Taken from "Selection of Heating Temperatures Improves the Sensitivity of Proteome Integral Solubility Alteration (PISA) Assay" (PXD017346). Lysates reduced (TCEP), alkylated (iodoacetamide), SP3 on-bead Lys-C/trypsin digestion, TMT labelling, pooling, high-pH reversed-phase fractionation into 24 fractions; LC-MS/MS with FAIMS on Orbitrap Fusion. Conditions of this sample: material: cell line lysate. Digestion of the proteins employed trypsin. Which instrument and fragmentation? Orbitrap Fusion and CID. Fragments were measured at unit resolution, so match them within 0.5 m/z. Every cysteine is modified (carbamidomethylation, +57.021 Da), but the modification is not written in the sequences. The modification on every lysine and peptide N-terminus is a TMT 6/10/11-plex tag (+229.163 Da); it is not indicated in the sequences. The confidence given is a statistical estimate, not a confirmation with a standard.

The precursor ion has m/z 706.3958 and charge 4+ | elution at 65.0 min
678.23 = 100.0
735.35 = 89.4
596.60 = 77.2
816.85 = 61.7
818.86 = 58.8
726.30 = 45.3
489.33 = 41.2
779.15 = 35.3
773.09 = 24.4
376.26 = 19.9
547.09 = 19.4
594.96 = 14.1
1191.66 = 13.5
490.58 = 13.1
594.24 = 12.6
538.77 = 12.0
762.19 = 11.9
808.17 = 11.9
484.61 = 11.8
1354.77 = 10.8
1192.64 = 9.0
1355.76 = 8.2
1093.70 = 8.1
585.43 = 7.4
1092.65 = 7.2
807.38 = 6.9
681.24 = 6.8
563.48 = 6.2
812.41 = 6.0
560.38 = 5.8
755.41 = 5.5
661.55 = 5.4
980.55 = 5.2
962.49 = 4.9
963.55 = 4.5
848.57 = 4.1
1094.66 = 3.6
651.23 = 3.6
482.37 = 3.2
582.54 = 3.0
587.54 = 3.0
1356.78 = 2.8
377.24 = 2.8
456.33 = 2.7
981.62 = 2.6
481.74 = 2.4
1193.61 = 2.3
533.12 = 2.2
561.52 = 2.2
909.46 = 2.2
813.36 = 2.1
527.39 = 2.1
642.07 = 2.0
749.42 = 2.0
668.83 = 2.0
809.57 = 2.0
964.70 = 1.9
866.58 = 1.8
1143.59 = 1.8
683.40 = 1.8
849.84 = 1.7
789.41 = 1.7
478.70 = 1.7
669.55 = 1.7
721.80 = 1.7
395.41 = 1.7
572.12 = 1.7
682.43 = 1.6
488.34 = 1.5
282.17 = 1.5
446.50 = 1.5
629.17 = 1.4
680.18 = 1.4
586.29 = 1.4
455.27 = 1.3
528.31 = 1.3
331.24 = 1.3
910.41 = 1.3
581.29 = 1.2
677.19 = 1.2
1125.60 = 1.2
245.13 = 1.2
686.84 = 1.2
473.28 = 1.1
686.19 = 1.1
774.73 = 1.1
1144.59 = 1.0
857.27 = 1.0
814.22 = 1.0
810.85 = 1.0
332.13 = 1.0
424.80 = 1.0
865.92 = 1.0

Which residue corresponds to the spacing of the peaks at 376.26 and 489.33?
The match is leucine or isoleucine (L/I): gap 113.07, residue mass 113.08.

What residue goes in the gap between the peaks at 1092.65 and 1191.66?
Here the gap is 99.01, a match for valine (V) with its residue mass of 99.07.

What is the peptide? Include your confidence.
LLSSAFDEVYPALPSDVQTAIK (prob. 99%)

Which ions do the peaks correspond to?
y1 376.26, y1 M+1 377.24, b2 456.33, y2 489.33, b8++ 547.09, y3 560.38, y3 M+1 561.52, y9++ 594.24, b9++ 596.60, y4 661.55, b11++ 726.30, y12++ 735.35, b12++ 762.19, y13++ 816.85, b13++ 818.86, b6 848.57, b7 963.55, b7 M+1 964.70, b8 1092.65, b9 1191.66, b9 M+1 1192.64, b10 1354.77, b10 M+1 1355.76

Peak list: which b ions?
b2, b6, b7, b8, b9, b10, b11, b12 and b13.

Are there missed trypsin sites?
None were missed.